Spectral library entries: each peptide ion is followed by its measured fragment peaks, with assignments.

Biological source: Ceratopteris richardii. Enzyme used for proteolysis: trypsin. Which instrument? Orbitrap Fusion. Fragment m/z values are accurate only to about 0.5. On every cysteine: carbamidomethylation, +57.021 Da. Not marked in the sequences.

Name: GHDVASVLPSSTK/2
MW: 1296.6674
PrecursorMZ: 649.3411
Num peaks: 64
195.23 72
302.11 35
310.16 95 b3
381.17 48 a4
409.13 160 b4
437.39 43
452.17 34 a5
476.35 44
480.25 278 b5
481.34 61 b5 M+1
501.24 39 y5-H2O
503.72 58
505.74 38
519.29 381 y5
520.23 50 y5 M+1
550.64 43
567.26 58 b6
583.29 44
591.42 35
594.76 38
599.05 33
601.16 34
605.62 40
607.81 33
613.38 53
614.48 31
615.38 38 y6-NH3
617.32 65
618.80 90
622.72 83
623.35 64
630.11 58
631.50 979
632.23 999 y6
633.16 174 y6 M+1
636.07 74
639.97 527 p-H2O^2
640.80 157
666.35 140 b7
667.58 50
684.35 31
686.80 45
690.16 32
731.45 72 y7
761.36 97 b8-H2O
779.34 302 b8
780.36 93 b8 M+1
797.51 43
818.40 292 y8
819.49 102 y8 M+1
820.47 61
821.33 93
877.25 45
889.45 379 y9
890.48 149 y9 M+1
891.89 37
979.36 39
988.52 165 y10
989.59 177
1050.48 93 b11
1051.48 60 b11 M+1
1103.54 332 y11
1104.50 244 y11 M+1
1151.49 46 b12
Certainty: very strong

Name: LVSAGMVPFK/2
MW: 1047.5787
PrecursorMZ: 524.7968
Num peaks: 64
185.14 108 a2
213.14 151 b2
233.17 55
251.13 60
279.08 106
300.24 36 b3
314.41 37
353.24 62 b4-H2O
371.26 32 b4
391.20 117 y3
403.03 30
418.69 42 y8^2
422.44 94
423.24 35
432.04 41
437.35 57
442.14 33
467.82 32
490.27 71 y4
492.21 49
493.18 71
494.32 42
495.26 44
498.03 30
499.36 56
501.82 96
502.58 49
503.50 43
504.40 37
506.40 74
507.22 69
509.03 28
509.68 49
512.30 359
513.29 84
514.11 49
515.58 406 p-H2O^2
516.25 282
518.08 113
518.70 61
557.44 39
564.28 37
566.08 144
604.04 50
621.45 30
640.45 35
647.54 999
648.33 247
658.30 81 b7
659.25 27 b7 M+1
668.40 46
678.36 165 y6
679.37 70 y6 M+1
685.57 244
686.48 80
695.11 39
696.32 89
705.08 415
705.99 135
749.39 76 y7
835.40 107
836.40 903 y8
837.38 364 y8 M+1
901.28 40
Certainty: very strong